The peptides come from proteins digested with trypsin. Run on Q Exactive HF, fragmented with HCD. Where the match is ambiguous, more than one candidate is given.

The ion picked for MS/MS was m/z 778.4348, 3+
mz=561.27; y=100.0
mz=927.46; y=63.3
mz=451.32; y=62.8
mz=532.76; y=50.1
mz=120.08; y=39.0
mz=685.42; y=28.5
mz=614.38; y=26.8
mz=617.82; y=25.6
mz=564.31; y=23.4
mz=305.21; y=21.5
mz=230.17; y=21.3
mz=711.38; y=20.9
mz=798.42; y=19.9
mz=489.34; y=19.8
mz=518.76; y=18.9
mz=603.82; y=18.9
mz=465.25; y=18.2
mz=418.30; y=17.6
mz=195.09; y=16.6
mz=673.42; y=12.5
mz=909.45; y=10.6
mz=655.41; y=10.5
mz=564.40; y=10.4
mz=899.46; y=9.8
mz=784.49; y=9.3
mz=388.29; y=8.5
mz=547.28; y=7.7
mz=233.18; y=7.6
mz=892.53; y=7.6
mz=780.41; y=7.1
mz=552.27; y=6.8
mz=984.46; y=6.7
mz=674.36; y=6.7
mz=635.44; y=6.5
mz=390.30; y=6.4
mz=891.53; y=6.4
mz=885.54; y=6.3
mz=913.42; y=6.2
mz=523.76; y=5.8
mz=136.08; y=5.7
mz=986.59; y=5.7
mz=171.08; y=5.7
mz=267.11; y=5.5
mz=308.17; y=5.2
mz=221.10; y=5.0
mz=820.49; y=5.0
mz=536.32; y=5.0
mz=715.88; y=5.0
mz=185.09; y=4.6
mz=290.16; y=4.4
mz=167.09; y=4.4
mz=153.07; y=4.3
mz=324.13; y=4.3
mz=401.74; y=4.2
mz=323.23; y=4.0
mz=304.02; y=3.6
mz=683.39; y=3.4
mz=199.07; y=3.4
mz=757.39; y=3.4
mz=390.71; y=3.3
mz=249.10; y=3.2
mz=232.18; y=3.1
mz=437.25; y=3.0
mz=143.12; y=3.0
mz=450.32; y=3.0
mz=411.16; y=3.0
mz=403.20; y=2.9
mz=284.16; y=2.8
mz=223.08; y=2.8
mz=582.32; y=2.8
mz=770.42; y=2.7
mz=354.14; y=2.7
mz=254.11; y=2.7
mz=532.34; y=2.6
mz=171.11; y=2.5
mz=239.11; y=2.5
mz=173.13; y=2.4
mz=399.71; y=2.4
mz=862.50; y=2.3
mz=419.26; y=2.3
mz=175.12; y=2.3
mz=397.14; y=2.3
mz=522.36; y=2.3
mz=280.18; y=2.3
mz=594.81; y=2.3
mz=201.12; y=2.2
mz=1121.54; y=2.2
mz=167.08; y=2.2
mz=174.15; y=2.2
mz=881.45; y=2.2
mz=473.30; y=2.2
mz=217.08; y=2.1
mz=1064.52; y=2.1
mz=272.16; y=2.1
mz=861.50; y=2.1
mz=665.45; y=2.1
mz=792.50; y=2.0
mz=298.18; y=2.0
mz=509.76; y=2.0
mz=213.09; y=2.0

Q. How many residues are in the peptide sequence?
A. 15 residues.

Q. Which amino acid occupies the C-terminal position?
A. K (lysine).

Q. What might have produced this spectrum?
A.
1. [TMTpro]-C[Carbamidomethyl]VFSEHGLLTTVAYK[TMTpro]	0.99

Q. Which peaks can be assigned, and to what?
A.
120.08	immonium F
136.08	immonium Y
143.12	GL-CO internal
167.09	HG-CO internal
171.11	GL internal
173.13	TV-CO internal
195.09	HG internal
199.07	SE-H2O internal
201.12	TV internal
217.08	SE internal
239.11	EH-CO internal
249.10	EH-H2O internal
267.11	EH internal
272.16	TVA internal
305.21	whole tag
308.17	HGL internal
324.13	EHG internal
354.14	SEH internal
411.16	SEHG internal
437.25	a1
451.32	y1
465.25	b1
523.76	b6-H2O^2
532.76	b6^2
536.32	a2
552.27	b7-H2O^2
561.27	b7^2
564.31	b2
614.38	y2
617.82	b8^2
674.36	b9^2
683.39	a3
685.42	y3
711.38	b3
715.88	b10-H2O^2
770.42	a4
780.41	b4-H2O
784.49	y4
798.42	b4
885.54	y5
899.46	a5
909.45	b5-H2O
927.46	b5
986.59	y6
1064.52	b6
1121.54	b7

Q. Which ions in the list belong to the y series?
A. y1, y2, y3, y4, y5 and y6.

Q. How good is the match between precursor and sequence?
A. Since the calculated m/z is 778.4322, the error works out to +3.4 ppm.

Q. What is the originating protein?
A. Glycerol kinase (Gk, Q63060), residues 299 to 313 (other genes whose proteins hold it: 1).